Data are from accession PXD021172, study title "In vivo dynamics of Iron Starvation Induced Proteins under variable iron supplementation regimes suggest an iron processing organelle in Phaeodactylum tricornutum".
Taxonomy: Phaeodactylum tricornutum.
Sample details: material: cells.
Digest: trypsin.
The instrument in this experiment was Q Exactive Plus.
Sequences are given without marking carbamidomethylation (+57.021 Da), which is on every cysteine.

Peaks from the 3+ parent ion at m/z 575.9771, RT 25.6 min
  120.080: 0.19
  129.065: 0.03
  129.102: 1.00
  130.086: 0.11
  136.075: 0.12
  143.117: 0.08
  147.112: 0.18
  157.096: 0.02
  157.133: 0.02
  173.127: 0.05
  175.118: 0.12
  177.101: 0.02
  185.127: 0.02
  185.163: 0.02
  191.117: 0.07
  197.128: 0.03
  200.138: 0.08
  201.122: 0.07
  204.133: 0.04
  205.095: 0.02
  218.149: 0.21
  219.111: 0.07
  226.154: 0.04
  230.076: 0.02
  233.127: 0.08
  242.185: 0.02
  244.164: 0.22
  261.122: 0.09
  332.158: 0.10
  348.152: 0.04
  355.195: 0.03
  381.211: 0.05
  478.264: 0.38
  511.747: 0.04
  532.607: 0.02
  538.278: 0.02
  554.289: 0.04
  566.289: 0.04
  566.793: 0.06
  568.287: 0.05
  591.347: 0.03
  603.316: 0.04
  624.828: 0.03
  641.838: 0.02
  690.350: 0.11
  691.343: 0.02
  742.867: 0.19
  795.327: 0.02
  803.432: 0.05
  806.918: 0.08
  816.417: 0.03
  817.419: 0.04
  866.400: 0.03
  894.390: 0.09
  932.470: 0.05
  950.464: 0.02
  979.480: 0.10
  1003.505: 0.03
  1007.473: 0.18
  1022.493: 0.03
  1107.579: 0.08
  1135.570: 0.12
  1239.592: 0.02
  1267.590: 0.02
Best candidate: IKSDRYESGVIPYAK, probability 99%
PTMs: none | Elemental formula: C78H124N20O24 | Precursor error: -0.2 ppm | Share of listed intensity explained: 59% | Bond coverage: 9 of 14 | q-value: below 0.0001 | Protein: Ribulose bisphosphate carboxylase large chain (rbcL, Q9TK52) | Observed mass: 1724.909 Da | Order not shown by the fragments: S3-D4, R5-S8, G9-V10
Identified fragments: y1-H2O at 129.10, y1-NH3 at 130.09, Y immonium at 136.08, y1 at 147.11, y2-H2O at 200.14, y2-NH3 at 201.12, y2 at 218.15, b2 at 242.19, internal PYA at 332.16, y3 at 381.21, y4 at 478.26, y14+++ at 538.28, b10++ at 568.29, y5 at 591.35, b11++ at 624.83, y11++ at 641.84, y12-H2O++ at 690.35, y13++ at 742.87, y14++ at 806.92, b8 at 979.48, a10 at 1107.58, b10 at 1135.57